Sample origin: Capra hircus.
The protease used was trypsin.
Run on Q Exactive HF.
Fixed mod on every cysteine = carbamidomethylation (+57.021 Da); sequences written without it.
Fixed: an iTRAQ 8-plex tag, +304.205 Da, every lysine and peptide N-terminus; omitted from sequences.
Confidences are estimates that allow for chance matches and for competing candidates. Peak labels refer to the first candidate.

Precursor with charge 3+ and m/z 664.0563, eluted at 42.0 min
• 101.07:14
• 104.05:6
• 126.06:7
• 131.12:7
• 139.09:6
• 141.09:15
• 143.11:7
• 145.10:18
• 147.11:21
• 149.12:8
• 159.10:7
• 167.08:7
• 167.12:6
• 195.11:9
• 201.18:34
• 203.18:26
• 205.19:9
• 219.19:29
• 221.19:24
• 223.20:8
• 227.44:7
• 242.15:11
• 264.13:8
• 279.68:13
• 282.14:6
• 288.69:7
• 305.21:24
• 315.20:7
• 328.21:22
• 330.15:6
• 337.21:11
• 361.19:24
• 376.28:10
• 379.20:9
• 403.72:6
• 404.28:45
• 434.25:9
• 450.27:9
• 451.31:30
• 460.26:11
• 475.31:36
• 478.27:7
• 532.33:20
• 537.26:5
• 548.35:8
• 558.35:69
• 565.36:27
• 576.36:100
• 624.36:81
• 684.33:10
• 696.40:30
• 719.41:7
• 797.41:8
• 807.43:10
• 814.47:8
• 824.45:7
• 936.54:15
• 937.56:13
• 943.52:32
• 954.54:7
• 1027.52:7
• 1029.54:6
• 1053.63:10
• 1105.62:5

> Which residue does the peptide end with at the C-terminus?
Lysine, symbol K.

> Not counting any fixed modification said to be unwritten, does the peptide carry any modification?
No modifications to list.

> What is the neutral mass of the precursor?
It is 1989.147 Da, since (m/z − 1.00728) × 3 gives that value.

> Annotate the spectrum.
{"451.31": "y1 +K", "565.36": "y2 +N", "696.40": "y3 +M", "824.45": "y4 +Q", "404.28": "b1 +V", "475.31": "b2 +A", "576.36": "b3 +T", "954.54": "b7", "1053.63": "b8 +V", "807.43": "y4-NH3", "1105.62": "y7-H2O", "558.35": "b3-H2O", "936.54": "b7-H2O", "376.28": "a1", "282.14": "internal PPS", "379.20": "internal PPPS", "101.07": "imm(Q)", "104.05": "imm(M)", "305.21": "cleaved tag"}

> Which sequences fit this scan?
VATPPPSVLQMNK
Probability correct: 99%